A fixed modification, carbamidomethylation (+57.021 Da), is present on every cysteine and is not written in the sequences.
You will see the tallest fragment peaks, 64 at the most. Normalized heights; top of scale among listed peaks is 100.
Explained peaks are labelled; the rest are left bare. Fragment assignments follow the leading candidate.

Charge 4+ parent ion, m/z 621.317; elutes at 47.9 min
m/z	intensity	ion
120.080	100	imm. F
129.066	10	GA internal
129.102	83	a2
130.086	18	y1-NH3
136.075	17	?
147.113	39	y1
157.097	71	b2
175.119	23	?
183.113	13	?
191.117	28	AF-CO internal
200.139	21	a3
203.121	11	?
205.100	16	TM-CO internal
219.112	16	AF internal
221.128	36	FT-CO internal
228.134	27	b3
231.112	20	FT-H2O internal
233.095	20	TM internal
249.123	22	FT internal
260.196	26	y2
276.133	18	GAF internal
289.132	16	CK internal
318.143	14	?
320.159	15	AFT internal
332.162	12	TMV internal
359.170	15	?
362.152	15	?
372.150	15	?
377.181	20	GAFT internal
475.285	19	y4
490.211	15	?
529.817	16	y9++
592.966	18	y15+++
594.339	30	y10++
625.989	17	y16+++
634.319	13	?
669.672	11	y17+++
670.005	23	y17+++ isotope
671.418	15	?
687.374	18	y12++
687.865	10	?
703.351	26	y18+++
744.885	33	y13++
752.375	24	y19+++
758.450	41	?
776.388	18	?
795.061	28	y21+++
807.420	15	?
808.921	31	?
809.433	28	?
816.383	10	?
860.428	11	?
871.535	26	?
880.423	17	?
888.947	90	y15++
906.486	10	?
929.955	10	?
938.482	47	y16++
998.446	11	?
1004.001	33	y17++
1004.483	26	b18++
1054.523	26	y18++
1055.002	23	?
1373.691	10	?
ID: VGAFTMVCKDADEAKRVESQLK
Confidence: secure, 99%
Mods: only the fixed ones; Elemental formula: C105H176N30O35S2; From protein: Aspartate aminotransferase, mitochondrial (GOT2, P00505); Location: 288-309; Stretches of unproven order: C8-K9, A11-D12, A14-E18, S19-Q20

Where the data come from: The material is from Homo sapiens. The sample: clinical group: histologically normal; time: fetal; material: liver; extract: basic reversed-phase peptide fractionation; method: basic reversed-phase fractionation, LTQ Orbitrap Elite; fraction: 15. The peptides result from digestion with trypsin. How were the ions fragmented? By HCD.